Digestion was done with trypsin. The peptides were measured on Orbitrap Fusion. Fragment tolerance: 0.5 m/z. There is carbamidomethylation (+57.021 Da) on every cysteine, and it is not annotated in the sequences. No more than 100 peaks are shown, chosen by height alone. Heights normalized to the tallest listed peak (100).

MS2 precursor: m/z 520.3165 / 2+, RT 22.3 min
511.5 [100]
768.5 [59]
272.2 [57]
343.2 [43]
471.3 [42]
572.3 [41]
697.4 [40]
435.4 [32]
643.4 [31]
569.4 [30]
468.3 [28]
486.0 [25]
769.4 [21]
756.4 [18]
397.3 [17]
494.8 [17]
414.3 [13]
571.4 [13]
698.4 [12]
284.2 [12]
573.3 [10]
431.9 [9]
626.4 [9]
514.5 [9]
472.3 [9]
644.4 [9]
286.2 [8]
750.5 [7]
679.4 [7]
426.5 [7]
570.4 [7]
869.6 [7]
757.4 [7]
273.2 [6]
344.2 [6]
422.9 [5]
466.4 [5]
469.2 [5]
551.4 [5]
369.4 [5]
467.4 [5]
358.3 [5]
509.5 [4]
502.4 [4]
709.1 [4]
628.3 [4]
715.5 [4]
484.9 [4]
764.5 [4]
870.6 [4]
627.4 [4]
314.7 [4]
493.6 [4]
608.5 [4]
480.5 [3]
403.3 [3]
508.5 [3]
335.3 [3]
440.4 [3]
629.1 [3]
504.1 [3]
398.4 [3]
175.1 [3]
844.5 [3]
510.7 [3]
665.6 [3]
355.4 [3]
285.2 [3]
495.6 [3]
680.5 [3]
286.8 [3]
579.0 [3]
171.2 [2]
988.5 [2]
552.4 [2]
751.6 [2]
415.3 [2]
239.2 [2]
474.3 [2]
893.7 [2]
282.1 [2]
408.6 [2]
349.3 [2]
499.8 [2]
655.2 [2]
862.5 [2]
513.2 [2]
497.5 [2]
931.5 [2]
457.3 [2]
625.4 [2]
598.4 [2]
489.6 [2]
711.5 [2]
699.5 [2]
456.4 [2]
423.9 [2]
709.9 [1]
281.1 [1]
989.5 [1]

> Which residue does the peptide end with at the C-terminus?
Arginine, symbol R.

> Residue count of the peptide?
A total of 11 residues.

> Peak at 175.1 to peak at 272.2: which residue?
For a gap of 97.1, the match is proline (P), with residue mass 97.1.

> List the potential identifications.
AVILATGAAPR (near certain, 99%)

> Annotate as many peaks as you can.
- 175.1: y1
- 272.2: y2
- 343.2: y3
- 414.3: y4
- 471.3: y5
- 572.3: y6
- 643.4: y7
- 756.4: y8
- 869.6: y9
- 435.4: y9++
- 171.2: b2
- 284.2: b3
- 397.3: b4
- 468.3: b5
- 569.4: b6
- 626.4: b7
- 697.4: b8
- 768.5: b9
- 625.4: y7-H2O
- 551.4: b6-H2O
- 608.5: b7-H2O
- 679.4: b8-H2O
- 750.5: b9-H2O
- 369.4: a4
- 511.5: parent-H2O++
- 398.4: b4 isotope
- 415.3: y4 isotope
- 469.2: b5 isotope
- 472.3: y5 isotope
- 552.4: b6-H2O isotope
- 570.4: b6 isotope
- 573.3: y6 isotope
- 627.4: b7 isotope
- 644.4: y7 isotope
- 680.5: b8-H2O isotope
- 698.4: b8 isotope
- 751.6: b9-H2O isotope
- 757.4: y8 isotope
- 769.4: b9 isotope
- 870.6: y9 isotope

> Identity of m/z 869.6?
m/z 869.6 is labelled y9, which refers to the last 9 residues (ILATGAAPR), charge 1+.

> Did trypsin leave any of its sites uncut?
Zero missed sites.

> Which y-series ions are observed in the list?
y1, y2, y3, y4, y5, y6, y7, y8 and y9.

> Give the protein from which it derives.
Thioredoxin reductase (B2M23_00635, A0AAC9QR05), residues 107 to 117 (shared; other genes: 2).